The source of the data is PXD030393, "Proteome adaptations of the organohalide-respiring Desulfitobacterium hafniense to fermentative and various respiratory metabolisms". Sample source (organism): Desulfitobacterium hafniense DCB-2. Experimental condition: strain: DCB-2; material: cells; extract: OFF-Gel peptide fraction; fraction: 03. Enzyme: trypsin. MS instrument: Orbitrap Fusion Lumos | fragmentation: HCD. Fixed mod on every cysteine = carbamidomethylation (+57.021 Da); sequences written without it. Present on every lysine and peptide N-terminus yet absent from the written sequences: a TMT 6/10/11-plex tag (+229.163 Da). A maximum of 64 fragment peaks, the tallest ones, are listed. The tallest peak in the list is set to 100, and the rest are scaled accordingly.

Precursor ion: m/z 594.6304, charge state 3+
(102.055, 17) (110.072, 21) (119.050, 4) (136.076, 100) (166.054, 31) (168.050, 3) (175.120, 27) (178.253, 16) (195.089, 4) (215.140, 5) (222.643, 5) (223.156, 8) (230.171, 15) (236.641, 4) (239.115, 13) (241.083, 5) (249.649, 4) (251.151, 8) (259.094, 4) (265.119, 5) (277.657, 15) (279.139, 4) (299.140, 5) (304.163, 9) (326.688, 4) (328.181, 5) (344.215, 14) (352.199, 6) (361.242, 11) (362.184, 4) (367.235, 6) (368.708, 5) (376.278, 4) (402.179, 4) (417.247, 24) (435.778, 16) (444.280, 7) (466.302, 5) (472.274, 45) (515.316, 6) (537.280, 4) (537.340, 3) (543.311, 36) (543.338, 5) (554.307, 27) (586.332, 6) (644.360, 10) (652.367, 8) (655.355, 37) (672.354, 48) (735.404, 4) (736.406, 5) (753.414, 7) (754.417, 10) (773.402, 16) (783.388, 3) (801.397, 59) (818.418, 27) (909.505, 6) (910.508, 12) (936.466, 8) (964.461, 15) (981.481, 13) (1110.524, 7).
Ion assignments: [(102.055, "immonium E"), (110.072, "immonium H"), (136.076, "immonium Y"), (175.120, "y1"), (223.156, "HL-CO internal"), (230.171, "tag ion"), (239.115, "TH internal"), (241.083, "EE-H2O internal"), (251.151, "HL internal"), (259.094, "EE internal"), (265.119, "YT internal"), (277.657, "y4++"), (304.163, "y2"), (328.181, "y5++"), (344.215, "b1"), (352.199, "THL internal"), (402.179, "YTH internal"), (417.247, "y3"), (444.280, "a2"), (472.274, "b2"), (515.316, "a3"), (537.280, "y4-NH3"), (543.311, "b3"), (554.307, "y4"), (644.360, "a4"), (655.355, "y5"), (672.354, "b4"), (773.402, "a5"), (783.388, "b5-H2O"), (801.397, "b5"), (818.418, "y6"), (936.466, "a6"), (964.461, "b6"), (981.481, "y7"), (1110.524, "y8")]
Leading candidate: NQAEEYYTHLQ(+0.98)R
Probability correct: 0.99
Other contenders: n/a
Elemental formula: C75[13C]4H117N20[15N]O26
Theoretical neutral mass: 1780.8583 Da
Bonds covered: 11 of 11
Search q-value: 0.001
Precursor neutral mass: 1780.869 Da